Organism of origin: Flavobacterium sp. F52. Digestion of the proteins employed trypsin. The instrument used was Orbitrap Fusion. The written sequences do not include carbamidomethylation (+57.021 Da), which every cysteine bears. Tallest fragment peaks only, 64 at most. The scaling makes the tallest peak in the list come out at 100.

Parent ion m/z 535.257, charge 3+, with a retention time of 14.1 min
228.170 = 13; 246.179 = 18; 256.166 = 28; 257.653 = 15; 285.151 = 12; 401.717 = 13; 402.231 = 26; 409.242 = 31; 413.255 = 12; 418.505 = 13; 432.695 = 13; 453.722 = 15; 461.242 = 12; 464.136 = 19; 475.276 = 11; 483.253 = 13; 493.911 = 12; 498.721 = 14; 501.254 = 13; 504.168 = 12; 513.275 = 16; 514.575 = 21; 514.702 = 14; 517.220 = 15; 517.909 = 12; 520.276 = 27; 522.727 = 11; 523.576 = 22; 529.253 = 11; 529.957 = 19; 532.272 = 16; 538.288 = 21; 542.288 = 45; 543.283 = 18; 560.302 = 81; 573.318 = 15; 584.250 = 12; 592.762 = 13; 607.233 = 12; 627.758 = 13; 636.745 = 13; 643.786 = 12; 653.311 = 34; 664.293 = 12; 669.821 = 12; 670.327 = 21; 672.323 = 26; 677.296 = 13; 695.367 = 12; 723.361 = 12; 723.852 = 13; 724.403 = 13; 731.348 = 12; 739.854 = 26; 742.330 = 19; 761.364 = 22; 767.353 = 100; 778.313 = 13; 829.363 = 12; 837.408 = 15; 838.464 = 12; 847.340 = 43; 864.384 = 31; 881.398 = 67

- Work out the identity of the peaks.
  246.179  y2
409.242  y3
538.288  y4
653.311  y5
767.353  y6
881.398  y7
522.727  y8++
402.231  b4
560.302  b6
723.361  b7
837.408  b8
228.170  y2-H2O
520.276  y4-H2O
864.384  y7-NH3
432.695  y7-NH3++
592.762  y10-H2O++
542.288  b6-H2O
543.283  b6-NH3
695.367  a7
529.253  parent-H2O+++

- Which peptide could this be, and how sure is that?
  SKVSGTYNNDEYVK
ID confidence: near certain, 99%

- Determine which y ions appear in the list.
  y2, y3, y4, y5, y6, y7 and y8.